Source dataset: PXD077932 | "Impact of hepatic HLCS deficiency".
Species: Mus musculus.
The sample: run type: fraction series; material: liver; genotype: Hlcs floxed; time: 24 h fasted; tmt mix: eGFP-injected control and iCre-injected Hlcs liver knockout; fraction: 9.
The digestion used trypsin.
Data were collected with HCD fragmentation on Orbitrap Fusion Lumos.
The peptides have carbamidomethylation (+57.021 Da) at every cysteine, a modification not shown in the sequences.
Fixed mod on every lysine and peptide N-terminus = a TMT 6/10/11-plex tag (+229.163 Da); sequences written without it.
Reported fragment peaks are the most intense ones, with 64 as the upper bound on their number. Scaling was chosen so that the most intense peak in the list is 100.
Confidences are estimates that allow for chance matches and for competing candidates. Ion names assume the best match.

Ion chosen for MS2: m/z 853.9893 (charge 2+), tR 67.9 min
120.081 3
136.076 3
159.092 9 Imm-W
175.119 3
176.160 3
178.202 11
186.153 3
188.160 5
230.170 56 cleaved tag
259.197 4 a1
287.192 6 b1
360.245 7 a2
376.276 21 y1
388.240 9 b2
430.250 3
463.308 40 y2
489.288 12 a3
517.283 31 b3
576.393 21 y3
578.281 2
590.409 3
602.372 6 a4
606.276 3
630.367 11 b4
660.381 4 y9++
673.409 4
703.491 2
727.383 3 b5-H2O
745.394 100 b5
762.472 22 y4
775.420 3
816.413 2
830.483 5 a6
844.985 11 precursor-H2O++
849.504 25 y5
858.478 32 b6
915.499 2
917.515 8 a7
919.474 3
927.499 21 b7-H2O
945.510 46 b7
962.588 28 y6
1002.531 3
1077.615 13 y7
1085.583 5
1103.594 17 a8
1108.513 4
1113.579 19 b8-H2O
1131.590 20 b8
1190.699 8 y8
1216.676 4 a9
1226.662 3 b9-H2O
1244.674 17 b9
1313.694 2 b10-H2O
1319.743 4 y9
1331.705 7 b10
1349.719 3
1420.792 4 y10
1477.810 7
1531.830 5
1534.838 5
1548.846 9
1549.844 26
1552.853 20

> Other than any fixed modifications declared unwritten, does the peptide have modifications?
No modification to report.

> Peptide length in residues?
Peptide length = 11 residues.

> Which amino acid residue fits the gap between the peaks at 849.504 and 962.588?
Gap: 113.084 | Match: leucine or isoleucine (L/I) | Residue mass: 113.084

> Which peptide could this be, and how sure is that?
GTELDLSWISK, 0.99